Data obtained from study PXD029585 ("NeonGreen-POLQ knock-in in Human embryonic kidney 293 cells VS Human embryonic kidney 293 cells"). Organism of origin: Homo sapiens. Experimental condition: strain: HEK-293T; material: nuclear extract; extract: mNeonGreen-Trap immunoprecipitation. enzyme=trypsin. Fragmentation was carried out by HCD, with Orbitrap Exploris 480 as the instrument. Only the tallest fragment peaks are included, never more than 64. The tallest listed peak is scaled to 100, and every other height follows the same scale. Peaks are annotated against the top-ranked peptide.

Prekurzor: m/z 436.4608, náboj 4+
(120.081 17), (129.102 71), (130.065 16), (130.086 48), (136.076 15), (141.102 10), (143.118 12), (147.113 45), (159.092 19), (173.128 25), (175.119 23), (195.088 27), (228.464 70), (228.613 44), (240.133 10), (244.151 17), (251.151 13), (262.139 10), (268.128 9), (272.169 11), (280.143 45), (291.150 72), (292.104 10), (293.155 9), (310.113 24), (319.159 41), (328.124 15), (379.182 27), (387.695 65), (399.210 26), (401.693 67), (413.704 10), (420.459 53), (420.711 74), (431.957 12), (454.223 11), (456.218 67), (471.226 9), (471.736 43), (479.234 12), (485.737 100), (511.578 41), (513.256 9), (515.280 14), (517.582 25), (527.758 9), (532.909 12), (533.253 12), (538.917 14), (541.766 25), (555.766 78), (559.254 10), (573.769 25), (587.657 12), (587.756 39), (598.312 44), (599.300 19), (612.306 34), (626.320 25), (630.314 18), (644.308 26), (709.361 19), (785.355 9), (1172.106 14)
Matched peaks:
129.10	y1-H2O
130.09	y1-NH3
147.11	y1
159.09	Imm-W
228.61	y4^2
262.14	y2
268.13	b6^3
280.14	b4^2
310.11	internal-HGD
319.16	y3
401.69	b6^2
413.70	y8-H2O^2
420.46	precursor-CH4SO^4
420.71	precursor-CH4SO^4 13C
431.96	precursor-H2O^4
456.22	y4
471.23	y9^2
485.74	b8^2
532.91	b14^3
559.25	b9^2
587.76	b10^2
626.32	y6
644.31	b11^2
709.36	y7-CH4SO
785.36	b6-NH3
Top candidate: MRRDGWPAM(+15.99)GIHGDK
Conf.: 99%
Formula: C73H115N25O21S2; Explained intensity: 48%; Bonds covered: 9 of 14; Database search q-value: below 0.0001; Protein: Probable ATP-dependent RNA helicase DDX5 (DDX5, P17844); Precursor neutral mass: 1741.814 Da